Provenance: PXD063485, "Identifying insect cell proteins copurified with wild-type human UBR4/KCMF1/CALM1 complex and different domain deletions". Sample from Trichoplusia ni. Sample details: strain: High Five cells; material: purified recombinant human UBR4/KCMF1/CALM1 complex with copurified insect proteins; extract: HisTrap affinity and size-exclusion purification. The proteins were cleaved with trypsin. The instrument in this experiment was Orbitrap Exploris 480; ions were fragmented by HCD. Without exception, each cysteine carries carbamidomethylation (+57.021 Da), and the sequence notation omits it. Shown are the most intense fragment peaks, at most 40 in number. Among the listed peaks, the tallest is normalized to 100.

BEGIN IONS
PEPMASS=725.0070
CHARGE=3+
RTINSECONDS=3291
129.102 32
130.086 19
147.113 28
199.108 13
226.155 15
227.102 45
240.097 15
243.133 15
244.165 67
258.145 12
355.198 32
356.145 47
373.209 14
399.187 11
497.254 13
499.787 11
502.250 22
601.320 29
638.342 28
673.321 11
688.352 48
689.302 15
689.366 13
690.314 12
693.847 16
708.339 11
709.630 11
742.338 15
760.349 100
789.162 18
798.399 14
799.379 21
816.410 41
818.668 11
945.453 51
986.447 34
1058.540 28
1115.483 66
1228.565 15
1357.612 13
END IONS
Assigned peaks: y1 +K (147.11), y2 +P (244.17), y3 +E (373.21), y4 +E (502.25), y5 +V (601.32), y6 +S (688.35), y7 +Q (816.41), y8 +E (945.45), y9 +L (1058.54), b7 (760.35), b9 +PE (986.45), b10 +E (1115.48), b11 +L (1228.57), b12 +E (1357.61), y1-18 (129.10), y1-17 (130.09), y2-18 (226.16), y3-18 (355.20), y7-18 (798.40), y7-17 (799.38), b2-17 (199.11), b7-18 (742.34), int. PE (227.10), int. EL (243.13), int. PEE (356.15)
Sequence: KSESQEAPEELEQSVEEPK [99%]
Elemental formula: C90H145N23O39
Explained intensity: 80%
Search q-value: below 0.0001